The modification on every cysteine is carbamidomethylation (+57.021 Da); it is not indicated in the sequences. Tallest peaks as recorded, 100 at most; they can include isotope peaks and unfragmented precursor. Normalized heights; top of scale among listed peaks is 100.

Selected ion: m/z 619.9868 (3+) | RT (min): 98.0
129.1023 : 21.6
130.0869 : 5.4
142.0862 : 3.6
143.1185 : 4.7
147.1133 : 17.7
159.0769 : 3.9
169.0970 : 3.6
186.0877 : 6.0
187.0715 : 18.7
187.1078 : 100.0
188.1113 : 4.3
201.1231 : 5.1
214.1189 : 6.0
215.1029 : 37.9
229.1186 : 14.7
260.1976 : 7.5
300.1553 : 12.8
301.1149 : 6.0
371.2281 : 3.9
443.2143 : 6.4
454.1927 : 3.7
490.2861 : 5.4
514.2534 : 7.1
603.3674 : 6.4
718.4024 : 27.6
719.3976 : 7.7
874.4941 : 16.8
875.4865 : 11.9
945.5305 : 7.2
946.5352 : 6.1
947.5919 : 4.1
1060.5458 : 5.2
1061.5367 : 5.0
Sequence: DVLDAVNADAGVDLTELK (99%)
Modified residues: none | Calculated monoisotopic mass: 1856.9367 Da | Mass error: +1.0 ppm | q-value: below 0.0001 | From protein: Glycerol kinase GlpK (glpK, A0ACD4B1M4)
Fragment annotation:
129.1023 → y1-H2O
130.0869 → y1-NH3
147.1133 → y1
159.0769 → internal-DA-CO
186.0877 → internal-NA
187.0715 → internal-DA
187.1078 → a2
188.1113 → a2 13C
201.1231 → internal-LD-CO
214.1189 → internal-VN
215.1029 → b2
229.1186 → internal-LD
260.1976 → y2
300.1553 → internal-LDA
301.1149 → internal-NAD
371.2281 → y3-H2O
443.2143 → b4
490.2861 → y4
514.2534 → b5
603.3674 → y5
718.4024 → y6
874.4941 → y8
945.5305 → y9
946.5352 → y9 13C
1060.5458 → y10

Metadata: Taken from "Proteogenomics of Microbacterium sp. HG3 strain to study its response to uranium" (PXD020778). The material is from Microbacterium sp. Conditions of this sample: strain: HG3. Enzyme used for proteolysis: trypsin. The mass spectrometer was Q Exactive HF.